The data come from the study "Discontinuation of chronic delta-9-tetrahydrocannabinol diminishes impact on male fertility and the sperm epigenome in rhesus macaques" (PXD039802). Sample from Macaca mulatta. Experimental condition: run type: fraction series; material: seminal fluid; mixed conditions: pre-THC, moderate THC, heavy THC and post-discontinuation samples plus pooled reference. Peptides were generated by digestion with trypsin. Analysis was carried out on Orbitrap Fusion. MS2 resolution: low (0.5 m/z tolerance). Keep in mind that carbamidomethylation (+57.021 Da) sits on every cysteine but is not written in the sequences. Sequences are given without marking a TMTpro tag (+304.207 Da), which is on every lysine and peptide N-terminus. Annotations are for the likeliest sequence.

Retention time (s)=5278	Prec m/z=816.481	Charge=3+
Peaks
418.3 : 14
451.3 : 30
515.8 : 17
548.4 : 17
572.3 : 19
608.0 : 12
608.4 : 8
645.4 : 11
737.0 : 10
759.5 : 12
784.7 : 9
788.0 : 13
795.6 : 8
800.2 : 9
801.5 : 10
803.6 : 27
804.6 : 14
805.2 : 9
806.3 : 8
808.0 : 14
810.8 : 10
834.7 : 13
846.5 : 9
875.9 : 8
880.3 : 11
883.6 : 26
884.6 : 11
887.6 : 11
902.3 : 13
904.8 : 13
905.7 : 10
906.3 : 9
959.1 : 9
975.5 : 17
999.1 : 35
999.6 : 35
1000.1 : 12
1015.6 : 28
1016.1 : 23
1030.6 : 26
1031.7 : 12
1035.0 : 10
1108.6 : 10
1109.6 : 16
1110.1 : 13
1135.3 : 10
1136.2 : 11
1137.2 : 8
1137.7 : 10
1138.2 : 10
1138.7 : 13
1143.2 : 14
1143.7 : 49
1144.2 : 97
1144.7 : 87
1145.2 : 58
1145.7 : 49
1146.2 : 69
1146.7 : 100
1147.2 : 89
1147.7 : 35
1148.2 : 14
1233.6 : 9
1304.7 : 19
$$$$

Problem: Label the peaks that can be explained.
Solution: 1143.7: y4, 999.1: b12++, 451.3: y1, 1015.6: y12++, 1030.6: y3, 883.6: y2, 1304.7: b9, 515.8: y3++, 975.5: b6, 418.3: b1, 902.3: y10++, 759.5: b4, 1031.7: y3 iso1, 645.4: b3, 884.6: y2 iso1, 801.5: y8++, 737.0: y7++, 1233.6: b8, 846.5: b5

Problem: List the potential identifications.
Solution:
1. INLNSEEEALFKK (very high, 99%)

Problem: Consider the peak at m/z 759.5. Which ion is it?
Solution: mz=759.5; ion=b4; description=the first 4 residues (INLN), charge 1+